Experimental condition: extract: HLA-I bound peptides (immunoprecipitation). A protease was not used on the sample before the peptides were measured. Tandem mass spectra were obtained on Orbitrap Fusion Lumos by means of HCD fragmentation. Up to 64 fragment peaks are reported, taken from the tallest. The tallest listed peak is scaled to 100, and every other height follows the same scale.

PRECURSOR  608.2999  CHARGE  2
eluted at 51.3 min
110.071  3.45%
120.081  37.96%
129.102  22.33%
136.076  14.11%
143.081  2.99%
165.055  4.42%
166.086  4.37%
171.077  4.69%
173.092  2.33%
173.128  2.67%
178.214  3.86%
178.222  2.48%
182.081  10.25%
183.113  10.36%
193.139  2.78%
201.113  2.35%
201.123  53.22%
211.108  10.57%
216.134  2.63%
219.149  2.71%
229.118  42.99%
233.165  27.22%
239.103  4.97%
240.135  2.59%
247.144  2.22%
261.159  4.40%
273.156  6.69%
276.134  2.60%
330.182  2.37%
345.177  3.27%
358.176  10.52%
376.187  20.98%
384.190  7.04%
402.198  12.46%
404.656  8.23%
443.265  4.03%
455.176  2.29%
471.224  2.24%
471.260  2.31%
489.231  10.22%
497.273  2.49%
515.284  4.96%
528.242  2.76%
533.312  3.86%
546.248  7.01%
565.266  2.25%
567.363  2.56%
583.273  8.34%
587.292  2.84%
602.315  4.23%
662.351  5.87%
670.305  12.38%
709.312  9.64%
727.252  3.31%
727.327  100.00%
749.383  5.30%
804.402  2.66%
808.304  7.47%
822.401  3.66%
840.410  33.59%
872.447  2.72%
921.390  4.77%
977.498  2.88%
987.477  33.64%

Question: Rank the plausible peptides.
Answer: EVFIGSKESGY (99%)

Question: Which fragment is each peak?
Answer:
  182.081 y1
  239.103 y2
  455.176 y4
  583.273 y5
  670.305 y6
  727.327 y7
  840.410 y8
  987.477 y9
  229.118 b2
  376.187 b3
  977.498 b9
  565.266 y5-H2O
  709.312 y7-H2O
  822.401 y8-H2O
  211.108 b2-H2O
  358.176 b3-H2O
  471.260 b4-H2O
  872.447 b8-H2O
  201.123 a2
  216.134 int(SK)
  219.149 int(VF-CO)
  233.165 int(FI-CO)
  247.144 int(VF)
  261.159 int(FI)
  273.156 int(GSK)
  345.177 int(SKE)
  402.198 int(GSKE)
  120.081 imm(F)
  136.076 imm(Y)

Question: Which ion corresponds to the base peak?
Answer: The annotation at m/z 727.327 is y7, which stands for the last 7 residues (GSKESGY), charge 1+.

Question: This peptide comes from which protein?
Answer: Arf-GAP with dual PH domain-containing protein 1 (ADAP1, O75689), residues 296 to 306.